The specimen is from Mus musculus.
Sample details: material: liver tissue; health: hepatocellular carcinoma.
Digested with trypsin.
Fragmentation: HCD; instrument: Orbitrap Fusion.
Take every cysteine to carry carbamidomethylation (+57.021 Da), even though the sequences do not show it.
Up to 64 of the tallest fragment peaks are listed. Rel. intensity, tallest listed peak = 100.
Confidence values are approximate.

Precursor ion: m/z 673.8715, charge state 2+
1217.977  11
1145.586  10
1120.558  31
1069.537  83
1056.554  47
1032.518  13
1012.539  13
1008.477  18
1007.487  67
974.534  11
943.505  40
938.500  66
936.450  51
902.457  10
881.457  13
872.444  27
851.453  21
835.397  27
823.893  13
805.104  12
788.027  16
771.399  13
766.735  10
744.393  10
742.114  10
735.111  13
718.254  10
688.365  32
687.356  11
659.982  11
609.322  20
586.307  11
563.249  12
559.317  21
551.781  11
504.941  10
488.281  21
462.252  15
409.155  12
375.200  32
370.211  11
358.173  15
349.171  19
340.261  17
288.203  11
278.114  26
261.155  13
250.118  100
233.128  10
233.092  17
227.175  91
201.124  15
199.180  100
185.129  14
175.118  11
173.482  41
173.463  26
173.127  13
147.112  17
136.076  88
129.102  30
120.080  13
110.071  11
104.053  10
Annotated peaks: 199.180 (a2), 227.175 (b2), 1007.487 (y10), 936.450 (y9), 375.200 (y4), 688.365 (y7), 1120.558 (y11), 129.102 (y1-18), 835.397 (y8), 872.444 (y9-64), 488.281 (y5), 559.317 (y6), 147.112 (y1), 340.261 (b3), 358.173 (y4-17), 771.399 (y8-64), 261.155 (y3), 551.781 (y11-18(2+)), 104.053 (M immonium)
Hits:
1. LLLATM[+15.9949]EALNGGK (very high, 99%)
Modifications: oxidation on M6; Monoisotopic mass: 1345.7275 Da; Explained intensity: 39%; Protein: Aldehyde dehydrogenase 1A1 (Aldh1a1, P24549); Protein positions: 101-113; Taxon: Mus musculus; Precursor neutral mass: 1345.728 Da; Order not shown by the fragments: none